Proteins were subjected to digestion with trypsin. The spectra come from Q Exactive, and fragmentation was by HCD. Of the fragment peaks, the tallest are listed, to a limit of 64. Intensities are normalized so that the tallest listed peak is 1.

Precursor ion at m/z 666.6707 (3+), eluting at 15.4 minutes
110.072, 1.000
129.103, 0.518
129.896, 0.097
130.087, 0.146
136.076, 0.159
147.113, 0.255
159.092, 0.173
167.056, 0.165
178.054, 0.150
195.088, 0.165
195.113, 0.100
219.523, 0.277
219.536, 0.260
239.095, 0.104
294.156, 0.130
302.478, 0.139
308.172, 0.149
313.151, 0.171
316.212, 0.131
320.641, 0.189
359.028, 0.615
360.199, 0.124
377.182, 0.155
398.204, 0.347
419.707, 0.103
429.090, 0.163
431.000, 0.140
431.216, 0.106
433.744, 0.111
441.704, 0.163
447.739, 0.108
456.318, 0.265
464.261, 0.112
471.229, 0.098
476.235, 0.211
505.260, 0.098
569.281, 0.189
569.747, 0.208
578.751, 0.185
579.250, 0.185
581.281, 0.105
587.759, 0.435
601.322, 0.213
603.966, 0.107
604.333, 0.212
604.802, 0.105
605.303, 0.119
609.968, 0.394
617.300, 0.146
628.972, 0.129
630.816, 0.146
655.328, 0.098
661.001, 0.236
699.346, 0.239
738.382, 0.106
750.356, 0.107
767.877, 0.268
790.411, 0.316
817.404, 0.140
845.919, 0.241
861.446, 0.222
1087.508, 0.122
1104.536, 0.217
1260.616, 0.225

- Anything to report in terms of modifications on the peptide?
  None.

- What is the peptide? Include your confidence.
  LGHGVHHGVNEAWKEAEK
Certainty: 99%

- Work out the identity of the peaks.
  * 110.072 = immonium H
* 129.103 = y(1)-H2O
* 609.968 = y(16)^3
* 398.204 = b(8)^2
* 790.411 = y(6)
* 767.877 = y(13)^2
* 147.113 = y(1)
* 845.919 = y(15)^2
* 699.346 = y(12)^2
* 661.001 = precursor-NH3^3
* 1260.616 = y(11)
* 861.446 = y(7)
* 1104.536 = y(9)
* 601.322 = b(6)
* 604.333 = y(5)
* 476.235 = y(4)
* 569.281 = b(11)^2
* 159.092 = immonium W
* 195.088 = int(GH)
* 308.172 = b(3)
* 130.087 = y(1)-NH3
* 630.816 = y(11)^2
* 817.404 = y(14)^2
* 294.156 = y(5)-NH3^2
* 628.972 = y(17)^3
* 1087.508 = y(9)-NH3
* 605.303 = b(12)^2+i
* 464.261 = b(5)
* 447.739 = b(9)^2
* 431.216 = int(HGVH)
* 738.382 = b(7)
* 604.802 = b(12)^2